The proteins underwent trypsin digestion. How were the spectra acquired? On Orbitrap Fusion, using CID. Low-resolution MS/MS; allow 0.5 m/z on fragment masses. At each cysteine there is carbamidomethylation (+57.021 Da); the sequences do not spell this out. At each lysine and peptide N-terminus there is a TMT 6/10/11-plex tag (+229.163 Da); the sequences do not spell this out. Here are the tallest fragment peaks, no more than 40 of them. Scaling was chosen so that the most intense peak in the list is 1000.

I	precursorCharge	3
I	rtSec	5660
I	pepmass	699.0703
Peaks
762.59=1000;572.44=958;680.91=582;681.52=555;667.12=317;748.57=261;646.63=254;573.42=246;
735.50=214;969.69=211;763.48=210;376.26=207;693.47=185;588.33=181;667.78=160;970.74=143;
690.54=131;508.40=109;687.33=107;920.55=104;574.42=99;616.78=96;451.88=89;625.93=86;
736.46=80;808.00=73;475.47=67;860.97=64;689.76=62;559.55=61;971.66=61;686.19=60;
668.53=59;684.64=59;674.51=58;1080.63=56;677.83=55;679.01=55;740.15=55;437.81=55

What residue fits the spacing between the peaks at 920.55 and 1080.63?
Between the peaks lies a gap of 160.08, matching cysteine (C) with carbamidomethylation, for which the residue mass is 160.03.

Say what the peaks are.
mz,ion
376.26,y1
475.47,y2
572.44,y3
735.50,y4
920.55,y6
1080.63,y7
674.51,b2
451.88,b4 2+
508.40,b5 2+
588.33,b6 2+
616.78,b7 2+
680.91,b8 2+
762.59,b9 2+
559.55,a1
646.63,a2
693.47,parent-H2O 3+
573.42,y3 iso1
736.46,y4 iso1

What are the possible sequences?
KSPMLCGQYPVK [very high, 99%]

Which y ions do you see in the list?
y1, y2, y3, y4, y6 and y7.

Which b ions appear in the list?
b2, b4, b5, b6, b7, b8 and b9.

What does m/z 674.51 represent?
m/z 674.51 corresponds to b2, i.e. the first 2 residues (KS), charge 1+.